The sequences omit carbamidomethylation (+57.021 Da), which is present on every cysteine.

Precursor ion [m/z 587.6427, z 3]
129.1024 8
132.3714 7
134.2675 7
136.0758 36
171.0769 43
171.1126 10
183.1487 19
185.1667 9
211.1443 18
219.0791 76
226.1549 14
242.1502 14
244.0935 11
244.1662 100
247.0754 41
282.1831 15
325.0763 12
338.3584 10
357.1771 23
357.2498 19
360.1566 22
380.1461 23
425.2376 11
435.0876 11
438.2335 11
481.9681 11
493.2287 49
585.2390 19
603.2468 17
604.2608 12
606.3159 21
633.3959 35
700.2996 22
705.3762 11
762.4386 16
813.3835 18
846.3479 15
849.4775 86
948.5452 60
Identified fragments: 244.1662 is y2 +PK, 357.2498 is y3 +I, 633.3959 is y5 +YL, 762.4386 is y6 +E, 849.4775 is y7 +S, 425.2376 is y7^2+, 948.5452 is y8 +V, 247.0754 is b2 +DM, 360.1566 is b3 +L, 603.2468 is b5 +QD, 700.2996 is b6 +P, 813.3835 is b7 +I, 129.1024 is y1-H2O, 226.1549 is y2-H2O, 585.2390 is b5-H2O, 219.0791 is a2, 183.1487 is int(PI-CO), 211.1443 is int(PI), 242.1502 is int(LQ), 244.0935 is int(QD), 357.1771 is int(LQD), 380.1461 is int(SEY), 493.2287 is int(SEYL), 136.0758 is Imm-Y
Candidate peptides:
  DMLQDPIVSEYLIPK (confident)
Modifications: none
Formula: C80H129N17O25S
Monoisotopic mass: 1759.9066 Da
Precursor error: -0.2 ppm
Intensity explained: 79%
Measured neutral mass: 1759.906 Da
Order taken from the database: D1-M2, Q4-D5, Y11-L12, P14-K15

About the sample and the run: The study's record names Spodoptera frugiperda and Trichoplusia ni. Sample conditions: strain: High Five; material: cells; extract: tryptic peptides, high pH reversed-phase prefractionated; method: MaxQuant Andromeda peak list, HCD FTMS. The protein sample was treated with trypsin for digestion. Processing: isotope clusters collapsed and converted to charge 1; other peaks left as measured.